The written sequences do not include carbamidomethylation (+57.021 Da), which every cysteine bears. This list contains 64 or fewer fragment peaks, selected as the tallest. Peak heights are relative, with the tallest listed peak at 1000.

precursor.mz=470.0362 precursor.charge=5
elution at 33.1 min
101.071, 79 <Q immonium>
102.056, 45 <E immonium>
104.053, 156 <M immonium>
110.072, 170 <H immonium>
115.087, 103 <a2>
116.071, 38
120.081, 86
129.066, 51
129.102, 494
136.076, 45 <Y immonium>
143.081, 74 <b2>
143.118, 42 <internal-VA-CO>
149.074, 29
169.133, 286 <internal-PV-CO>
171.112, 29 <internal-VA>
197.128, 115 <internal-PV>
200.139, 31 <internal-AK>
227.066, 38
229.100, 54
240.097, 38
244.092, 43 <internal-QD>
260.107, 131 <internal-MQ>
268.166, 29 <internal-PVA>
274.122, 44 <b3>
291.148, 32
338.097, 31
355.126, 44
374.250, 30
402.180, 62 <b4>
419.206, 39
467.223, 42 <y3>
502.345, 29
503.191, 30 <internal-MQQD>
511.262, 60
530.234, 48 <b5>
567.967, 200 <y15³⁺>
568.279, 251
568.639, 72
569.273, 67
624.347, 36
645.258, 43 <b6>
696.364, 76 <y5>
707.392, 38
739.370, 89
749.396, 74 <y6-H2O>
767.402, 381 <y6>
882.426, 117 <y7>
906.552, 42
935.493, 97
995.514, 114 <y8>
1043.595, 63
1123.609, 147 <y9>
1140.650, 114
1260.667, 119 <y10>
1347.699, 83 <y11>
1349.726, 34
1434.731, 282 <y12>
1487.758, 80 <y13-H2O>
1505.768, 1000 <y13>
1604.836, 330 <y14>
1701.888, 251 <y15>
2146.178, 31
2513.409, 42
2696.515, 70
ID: AAMQQDPVASSHKIDAKTYRE (high, 99%)
PTMs: none | Mass error: +0.5 ppm | Intensity explained: 70% | Bonds covered: 16 of 20 | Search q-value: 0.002 | Species: Mus musculus | Precursor neutral mass: 2345.145 Da

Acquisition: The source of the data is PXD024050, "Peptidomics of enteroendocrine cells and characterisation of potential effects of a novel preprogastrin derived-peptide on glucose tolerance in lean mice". This sample is of Mus musculus origin. The peptides under study were measured in the absence of a protease digestion step. Recorded on Q Exactive.